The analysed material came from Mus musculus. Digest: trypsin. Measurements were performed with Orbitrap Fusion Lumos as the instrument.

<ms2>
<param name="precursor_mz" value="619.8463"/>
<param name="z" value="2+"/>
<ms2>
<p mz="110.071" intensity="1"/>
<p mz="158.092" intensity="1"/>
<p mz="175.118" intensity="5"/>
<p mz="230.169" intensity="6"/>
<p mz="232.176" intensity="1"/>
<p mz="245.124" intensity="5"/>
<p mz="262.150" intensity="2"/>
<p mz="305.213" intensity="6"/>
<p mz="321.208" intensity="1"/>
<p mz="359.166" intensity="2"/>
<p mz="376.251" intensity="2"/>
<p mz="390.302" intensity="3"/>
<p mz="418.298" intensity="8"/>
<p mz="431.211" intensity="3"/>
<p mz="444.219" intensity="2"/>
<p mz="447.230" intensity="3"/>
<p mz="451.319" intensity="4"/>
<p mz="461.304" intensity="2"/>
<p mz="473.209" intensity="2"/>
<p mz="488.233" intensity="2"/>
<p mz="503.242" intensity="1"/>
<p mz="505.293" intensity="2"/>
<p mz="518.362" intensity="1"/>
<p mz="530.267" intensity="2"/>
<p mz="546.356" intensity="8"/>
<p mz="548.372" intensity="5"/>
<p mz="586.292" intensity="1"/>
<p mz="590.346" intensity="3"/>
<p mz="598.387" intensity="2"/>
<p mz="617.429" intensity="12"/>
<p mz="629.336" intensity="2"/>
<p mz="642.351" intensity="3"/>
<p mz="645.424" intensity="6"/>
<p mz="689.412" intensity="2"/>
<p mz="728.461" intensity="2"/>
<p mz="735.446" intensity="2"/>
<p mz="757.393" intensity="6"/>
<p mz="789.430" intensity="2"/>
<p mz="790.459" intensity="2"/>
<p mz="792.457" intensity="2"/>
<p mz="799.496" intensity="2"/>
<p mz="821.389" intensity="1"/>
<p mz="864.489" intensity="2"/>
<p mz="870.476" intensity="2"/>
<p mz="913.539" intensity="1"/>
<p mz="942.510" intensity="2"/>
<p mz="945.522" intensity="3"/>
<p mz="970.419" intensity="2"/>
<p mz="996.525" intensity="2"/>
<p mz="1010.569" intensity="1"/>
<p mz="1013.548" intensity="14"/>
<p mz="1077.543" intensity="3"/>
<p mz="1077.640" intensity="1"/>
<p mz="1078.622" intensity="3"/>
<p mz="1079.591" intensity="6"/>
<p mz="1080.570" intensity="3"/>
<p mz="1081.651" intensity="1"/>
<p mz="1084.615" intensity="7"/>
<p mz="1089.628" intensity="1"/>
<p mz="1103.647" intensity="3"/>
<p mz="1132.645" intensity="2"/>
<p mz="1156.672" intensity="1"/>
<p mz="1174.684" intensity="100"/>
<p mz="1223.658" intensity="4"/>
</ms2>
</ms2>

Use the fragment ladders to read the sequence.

Precursor m/z 619.8463 at 2+ works out to 1237.678 Da neutral mass.

From the C-terminus, the y series, with water plus one proton (19.018) as its origin:
y1 175.118: +156.100 = R
y2 262.150: +87.032 = S
y4 447.230: +185.080 = a gap (could be A + N, or G + Q, in either order)
y ion 821.389: +374.159 = an unread stretch
Spacing between the final y ion and MH+: 417.30 = L/I with the terminal +304.21

With a proton (1.007) as the starting point, the b ladder from the N-terminus reads:
b1 418.298: +417.291 = L/I with the terminal +304.21
b2 546.356: +128.058 = Q
b3 645.424: +99.068 = V
b4 792.457: +147.033 = M(+15.99)

Result: (tmtpro)-LQVM(ox)<gap 185.080>SR, incomplete where a mass is shown. Any L could be I.

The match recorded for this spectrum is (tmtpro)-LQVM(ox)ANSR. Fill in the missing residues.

185.080 Da is AN, whose residues add up to 185.080.
The whole peptide comes to 1237.677 Da, against 1237.678 measured.

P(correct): 0.99
Ion assignments: 175.118 (y1), 262.150 (y2), 447.230 (y4), 821.389 (y7), 418.298 (b1), 546.356 (b2), 645.424 (b3), 792.457 (b4), 158.092 (y1-NH3), 245.124 (y2-NH3), 359.166 (y3-NH3), 530.267 (y5-CH4SO), 629.336 (y6-CH4SO), 757.393 (y7-CH4SO), 728.461 (b4-CH4SO), 799.496 (b5-CH4SO), 913.539 (b6-CH4SO), 390.302 (a1), 518.362 (a2), 617.429 (a3), 305.213 (intact tag)